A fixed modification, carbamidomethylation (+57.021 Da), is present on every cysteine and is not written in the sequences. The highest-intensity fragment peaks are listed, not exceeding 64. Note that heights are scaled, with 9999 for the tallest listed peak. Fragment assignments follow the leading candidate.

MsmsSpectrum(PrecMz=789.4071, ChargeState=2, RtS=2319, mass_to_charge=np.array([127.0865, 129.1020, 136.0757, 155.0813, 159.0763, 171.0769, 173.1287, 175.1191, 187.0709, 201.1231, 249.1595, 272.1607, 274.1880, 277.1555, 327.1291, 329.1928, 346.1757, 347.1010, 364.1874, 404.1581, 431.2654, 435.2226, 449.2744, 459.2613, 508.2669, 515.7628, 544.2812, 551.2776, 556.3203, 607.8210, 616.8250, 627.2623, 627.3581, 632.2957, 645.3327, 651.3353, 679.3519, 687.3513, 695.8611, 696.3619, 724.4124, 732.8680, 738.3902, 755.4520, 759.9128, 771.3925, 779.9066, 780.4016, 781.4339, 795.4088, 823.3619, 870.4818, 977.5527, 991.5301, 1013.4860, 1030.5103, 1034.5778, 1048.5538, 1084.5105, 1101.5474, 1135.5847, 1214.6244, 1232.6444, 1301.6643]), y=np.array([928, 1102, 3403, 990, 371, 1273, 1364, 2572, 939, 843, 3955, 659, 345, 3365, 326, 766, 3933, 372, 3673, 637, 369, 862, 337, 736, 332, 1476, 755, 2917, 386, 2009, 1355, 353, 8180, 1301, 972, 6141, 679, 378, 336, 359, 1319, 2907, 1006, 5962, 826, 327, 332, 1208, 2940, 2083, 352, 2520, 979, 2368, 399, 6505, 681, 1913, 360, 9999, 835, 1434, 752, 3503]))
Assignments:
136.0757	immonium Y
173.1287	int. SI-28
175.1191	y1
201.1231	int. SI
249.1595	a2
272.1607	int. SIA
274.1880	y2
277.1555	b2
346.1757	b3-18
347.1010	int. ACD
364.1874	b3
404.1581	int. CDK
435.2226	int. YSIA
459.2613	b4-18
515.7628	y8^2
551.2776	y9^2
607.8210	y10^2
627.3581	y5
651.3353	y11^2
732.8680	y12^2
755.4520	y6
780.4016	p-18^2
823.3619	b7
870.4818	y7
1013.4860	y8-17
1030.5103	y8
1101.5474	y9
1214.6244	y10
1301.6643	y11
Likeliest peptide: LYSIACDKPQQVR
Confidence: confident
Alternative assignments: none
Modifications: only the fixed ones | Elemental formula: C68H112N20O21S | Theoretical neutral mass: 1576.8032 Da | Explained intensity: 72% | Protein's organism: Homo sapiens | Precursor neutral mass: 1576.800 Da | Order not fixed by the main ion series: P9-Q11

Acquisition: The sample was sourced from Homo sapiens. Sample details: material: lung tissue; clinical group: adjacent non-malignant lung tissue; method: nanoLC-MS/MS, Q Exactive Plus, data-dependent, label-free. Tandem mass spectra were obtained by HCD.